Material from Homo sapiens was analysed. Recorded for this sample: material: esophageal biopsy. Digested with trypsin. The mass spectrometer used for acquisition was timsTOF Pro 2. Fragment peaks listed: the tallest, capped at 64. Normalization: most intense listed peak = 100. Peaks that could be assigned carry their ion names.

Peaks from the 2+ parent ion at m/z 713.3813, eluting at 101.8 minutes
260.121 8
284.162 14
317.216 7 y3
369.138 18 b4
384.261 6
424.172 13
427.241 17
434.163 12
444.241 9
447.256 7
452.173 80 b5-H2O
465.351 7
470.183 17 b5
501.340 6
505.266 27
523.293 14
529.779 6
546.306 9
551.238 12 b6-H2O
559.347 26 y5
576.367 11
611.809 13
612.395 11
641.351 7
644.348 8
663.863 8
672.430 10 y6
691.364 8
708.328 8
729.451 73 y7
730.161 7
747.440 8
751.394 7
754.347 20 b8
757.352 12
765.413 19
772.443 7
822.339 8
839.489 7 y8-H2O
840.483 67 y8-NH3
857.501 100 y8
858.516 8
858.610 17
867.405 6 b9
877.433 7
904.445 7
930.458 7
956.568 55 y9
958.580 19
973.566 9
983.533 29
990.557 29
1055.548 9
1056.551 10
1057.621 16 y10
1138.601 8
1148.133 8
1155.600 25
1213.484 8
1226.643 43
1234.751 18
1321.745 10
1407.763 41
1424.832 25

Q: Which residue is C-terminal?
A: Lysine, written K.

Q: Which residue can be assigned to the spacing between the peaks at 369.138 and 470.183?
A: For a gap of 101.045, the match is threonine (T), with residue mass 101.048.

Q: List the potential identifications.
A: [Gln->pyro-Glu]-QGAETVQGLLEVAK
Probability correct: 0.99

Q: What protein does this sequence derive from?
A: Nucleoside diphosphate phosphatase ENTPD5 (ENTPD5, O75356), residues 99 to 112.

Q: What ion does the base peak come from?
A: Identity of m/z 857.501: y8 - the last 8 residues (QGLLEVAK), charge 1+.